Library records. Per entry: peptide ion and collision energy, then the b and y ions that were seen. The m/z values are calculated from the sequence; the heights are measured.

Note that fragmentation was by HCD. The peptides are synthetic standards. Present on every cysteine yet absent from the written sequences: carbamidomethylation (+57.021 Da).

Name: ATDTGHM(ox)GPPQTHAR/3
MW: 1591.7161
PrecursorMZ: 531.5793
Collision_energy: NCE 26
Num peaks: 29
173.092 23 b2
175.119 2 y1
242.635 2 y4++
246.156 2 y2
288.119 2 b3
355.191 1 y6++
383.215 5 y3
389.167 2 b4
394.156 2 b8++
403.717 6 y7++
432.228 4 y8++
442.682 6 b9++
484.263 10 y4
491.208 1 b10++
505.745 5 y9++
555.238 1 b11++
574.275 8 y10++
583.247 2 b6
602.786 19 y11++
612.321 5 y5
653.309 32 y12++
709.374 16 y6
710.823 100 y13++
730.282 1 b7
761.347 21 y14++
787.304 8 b8
806.427 3 y7
863.448 6 y8
1010.484 3 y9

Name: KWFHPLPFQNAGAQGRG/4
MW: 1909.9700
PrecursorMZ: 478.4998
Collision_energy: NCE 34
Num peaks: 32
158.094 3 b2++
209.114 3 y4++
232.140 2 y2
244.632 4 y5++
273.143 2 y6++
289.162 24 y3
300.158 2 b4++
308.662 2 y7++
315.182 1 b2
348.684 3 b5++
351.860 1 b8+++
365.683 1 y8++
394.547 2 b9+++
405.227 21 b6++
417.220 48 y4
432.561 1 b10+++
453.753 28 b7++
462.250 3 b3
488.258 28 y5
527.287 40 b8++
545.279 100 y6
591.316 25 b9++
599.309 16 b4
616.316 10 y7
648.338 11 b10++
696.362 2 b5
712.367 1 b12++
730.359 7 y8
809.446 16 b6
906.498 1 b7
1053.567 3 b8
1181.625 1 b9

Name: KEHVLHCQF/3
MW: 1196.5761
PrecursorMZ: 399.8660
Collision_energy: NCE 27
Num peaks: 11
166.086 100 y1
198.106 3 b3++
372.711 46 b6++
395.204 32 b3
452.727 54 b7++
454.175 6 y3
516.756 59 b8++
607.356 11 b5
704.318 6 y5
744.415 22 b6
904.446 5 b7

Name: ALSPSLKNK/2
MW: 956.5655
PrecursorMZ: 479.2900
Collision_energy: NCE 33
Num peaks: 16
147.113 47 y1
185.128 89 b2
261.156 22 y2
272.160 21 b3
295.187 6 y5++
343.713 74 y6++
369.213 6 b4
387.229 73 y7++
389.251 20 y3
443.771 3 y8++
502.335 14 y4
589.367 40 y5
686.420 100 y6
773.452 82 y7
811.467 25 b8
886.536 2 y8

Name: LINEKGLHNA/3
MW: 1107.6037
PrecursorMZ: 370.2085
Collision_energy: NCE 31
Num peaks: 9
204.098 49 y2
227.175 20 b2
341.157 100 y3
441.725 18 y8++
454.241 61 y4
511.262 82 y5
639.357 77 y6
768.400 43 y7
882.443 39 y8

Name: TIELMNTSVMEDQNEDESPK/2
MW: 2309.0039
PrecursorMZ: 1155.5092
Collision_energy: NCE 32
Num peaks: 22
147.113 5 y1
215.139 70 b2
244.166 33 y2
331.198 27 y3
344.182 100 b3
457.266 39 b4
460.240 18 y4
575.267 17 y5
588.306 6 b5
702.349 3 b6
704.310 10 y6
803.397 5 b7
818.353 18 y7
946.411 18 y8
1061.438 29 y9
1190.481 28 y10
1321.521 88 y11
1420.590 28 y12
1507.622 29 y13
1608.669 24 y14
1722.712 23 y15
1853.753 9 y16

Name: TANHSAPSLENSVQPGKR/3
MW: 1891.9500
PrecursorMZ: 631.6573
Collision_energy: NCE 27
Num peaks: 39
173.092 5 b2
175.119 10 y1
229.148 5 y4++
287.135 2 b3
293.177 3 y5++
342.711 8 y6++
360.235 2 y3
383.678 5 b8++
386.227 13 y7++
424.194 16 b4
440.220 14 b9++
443.249 34 y8++
457.288 100 y4
504.741 25 b10++
507.770 16 y9++
511.226 11 b5
561.762 18 b11++
582.263 41 b6
585.347 79 y5
605.278 50 b12++
654.813 6 b13++
656.354 40 y12++
684.415 39 y6
691.873 26 y13++
718.842 6 b14++
735.389 60 y14++
766.348 23 b8
767.368 6 b15++
771.447 29 y7
803.918 26 y15++
860.940 10 y16++
879.432 25 b9
885.490 46 y8
1008.474 32 b10
1014.533 15 y9
1122.517 5 b11
1209.549 6 b12
1308.618 6 b13
1436.676 3 b14

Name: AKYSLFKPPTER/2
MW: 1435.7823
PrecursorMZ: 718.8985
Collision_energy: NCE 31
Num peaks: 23
175.119 11 y1
200.139 13 b2
304.162 2 y2
363.203 10 b3
405.209 1 y3
437.743 1 y7++
450.235 5 b4
494.285 2 y8++
502.262 7 y4
537.801 10 y9++
563.319 11 b5
599.315 100 y5
619.332 28 y10++
683.380 8 y11++
710.387 20 b6
727.410 31 y6
838.482 13 b7
874.478 44 y7
935.535 1 b8
987.562 14 y8
1074.594 24 y9
1237.658 16 y10
1262.678 3 b11